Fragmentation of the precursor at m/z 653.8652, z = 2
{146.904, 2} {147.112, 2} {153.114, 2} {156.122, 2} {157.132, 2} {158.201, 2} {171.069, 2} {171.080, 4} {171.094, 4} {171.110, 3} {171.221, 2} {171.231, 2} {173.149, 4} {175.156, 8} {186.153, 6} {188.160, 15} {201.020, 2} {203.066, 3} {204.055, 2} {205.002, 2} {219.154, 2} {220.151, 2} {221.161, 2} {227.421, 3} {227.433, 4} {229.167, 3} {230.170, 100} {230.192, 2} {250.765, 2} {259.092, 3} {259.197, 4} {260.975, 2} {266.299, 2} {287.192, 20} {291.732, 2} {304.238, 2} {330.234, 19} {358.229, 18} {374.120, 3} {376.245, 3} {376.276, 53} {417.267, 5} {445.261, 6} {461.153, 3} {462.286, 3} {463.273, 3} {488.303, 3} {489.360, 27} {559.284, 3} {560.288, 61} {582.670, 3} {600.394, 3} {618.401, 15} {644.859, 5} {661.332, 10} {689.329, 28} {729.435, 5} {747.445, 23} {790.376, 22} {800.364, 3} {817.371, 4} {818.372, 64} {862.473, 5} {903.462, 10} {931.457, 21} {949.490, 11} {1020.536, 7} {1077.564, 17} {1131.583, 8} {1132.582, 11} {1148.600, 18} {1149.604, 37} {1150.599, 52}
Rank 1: (tmt)-GASDEEIK(tmt) (confidence 99%)
PTMs: a TMT 6/10/11-plex tag on the N-terminus and a TMT 6/10/11-plex tag on K8; Elemental formula: C50[13C]8H97N11[15N]2O20; Calculated mass: 1305.7182 Da; Matched intensity: 67%; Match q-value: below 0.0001; From protein: DnaJ homolog subfamily B member 1 (DNAJB1, P25685); Protein positions: 14-21; Order not fixed by the main ion series: none
Peak identities: y1 = 376.28 | y2 = 489.36 | y3 = 618.40 | y4 = 747.45 | y5 = 862.47 | y7 = 1020.54 | b1 = 287.19 | b2 = 358.23 | b3 = 445.26 | b4 = 560.29 | b5 = 689.33 | b6 = 818.37 | b7 = 931.46 | y3-H2O = 600.39 | y4-H2O = 729.44 | b6-H2O = 800.36 | a1 = 259.20 | a2 = 330.23 | a3 = 417.27 | a5 = 661.33 | a6 = 790.38 | a7 = 903.46 | parent-H2O²⁺ = 644.86 | int SD = 203.07 | int EE = 259.09 | int DEE = 374.12 | int SDEE = 461.15 | intact tag = 230.17

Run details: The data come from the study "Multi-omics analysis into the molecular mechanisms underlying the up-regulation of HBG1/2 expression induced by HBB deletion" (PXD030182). Sample from Homo sapiens. Recorded for this sample: strain: HUDEP2; material: cells; mixed conditions: wild type and HBB knockout. The protein sample was treated with trypsin for digestion. Acquisition: HCD on LTQ Orbitrap.